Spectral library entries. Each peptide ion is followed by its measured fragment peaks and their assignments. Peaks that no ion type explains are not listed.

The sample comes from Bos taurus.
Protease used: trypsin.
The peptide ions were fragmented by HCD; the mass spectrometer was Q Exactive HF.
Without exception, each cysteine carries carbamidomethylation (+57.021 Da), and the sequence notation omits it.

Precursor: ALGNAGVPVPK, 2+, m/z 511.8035
147.113 38 y1
157.134 100 a2
185.128 23 b2
197.127 15 int. VP
244.165 85 y2
440.287 47 y4
596.373 18 y6
667.413 23 y7
838.475 61 y9
Probability correct: 99%

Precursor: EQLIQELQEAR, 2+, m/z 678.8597
175.119 26 y1
199.181 19 int. LI-CO
227.177 9 int. LI
240.098 49 b2-H2O
246.156 12 y2
258.109 61 b2
353.181 68 b3-H2O
371.193 40 b3
375.202 12 y3
503.260 16 y4
616.340 24 y5
745.386 37 y6
855.432 9 y7-H2O
856.422 9 y7-NH3
873.443 100 y7
986.518 42 y8
1099.603 29 y9
Probability correct: 99%